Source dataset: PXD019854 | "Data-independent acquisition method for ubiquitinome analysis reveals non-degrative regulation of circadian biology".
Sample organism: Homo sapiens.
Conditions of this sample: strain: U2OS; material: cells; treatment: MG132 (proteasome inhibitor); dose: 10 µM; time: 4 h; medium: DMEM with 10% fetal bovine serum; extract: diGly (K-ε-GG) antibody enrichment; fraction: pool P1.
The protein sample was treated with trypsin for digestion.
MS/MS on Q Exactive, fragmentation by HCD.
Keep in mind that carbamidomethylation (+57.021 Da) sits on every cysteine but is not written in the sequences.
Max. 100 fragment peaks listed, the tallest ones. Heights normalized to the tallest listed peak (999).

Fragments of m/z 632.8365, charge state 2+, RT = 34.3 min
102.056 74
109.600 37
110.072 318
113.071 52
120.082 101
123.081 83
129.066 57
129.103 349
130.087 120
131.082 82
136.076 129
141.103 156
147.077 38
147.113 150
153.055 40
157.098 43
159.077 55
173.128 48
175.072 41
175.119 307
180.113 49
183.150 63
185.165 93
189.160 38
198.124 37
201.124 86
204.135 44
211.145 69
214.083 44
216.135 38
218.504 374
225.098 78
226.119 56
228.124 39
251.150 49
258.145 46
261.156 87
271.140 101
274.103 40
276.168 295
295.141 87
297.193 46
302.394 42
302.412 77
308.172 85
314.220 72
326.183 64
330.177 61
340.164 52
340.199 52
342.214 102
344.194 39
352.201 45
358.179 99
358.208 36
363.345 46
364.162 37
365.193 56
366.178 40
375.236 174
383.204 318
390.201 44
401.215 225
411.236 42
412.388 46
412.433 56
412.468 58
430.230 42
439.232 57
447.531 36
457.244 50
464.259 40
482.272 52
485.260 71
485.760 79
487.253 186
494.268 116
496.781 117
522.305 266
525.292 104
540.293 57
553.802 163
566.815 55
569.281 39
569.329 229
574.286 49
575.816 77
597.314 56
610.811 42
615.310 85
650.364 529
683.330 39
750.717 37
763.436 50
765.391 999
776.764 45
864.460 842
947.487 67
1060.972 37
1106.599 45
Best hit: ASK(gg)VDQFVTR 99%
Chemical formula: C54H89N17O18 | Theoretical neutral mass: 1263.6571 Da | Mass error: +1.0 ppm | Intensity explained: 44% | Cleavages seen: 9 of 9 | Order taken from the database: none
Explained peaks: immonium F = 120.08, a2 = 131.08, b2 = 159.08, internal-VT-CO = 173.13, y1 = 175.12, internal-VT = 201.12, y2 = 276.17, internal-K(gg)V-CO = 314.22, internal-SK(gg) = 330.18, internal-K(gg)V = 342.21, y3-NH3 = 358.21, y3 = 375.24, b3 = 401.22, internal-K(gg)VD = 457.24, b4-H2O = 482.27, y4 = 522.31, y8(2+) = 553.80, y9(2+) = 597.31, b5 = 615.31, y5 = 650.36, y6 = 765.39, y7 = 864.46, y8 = 1106.60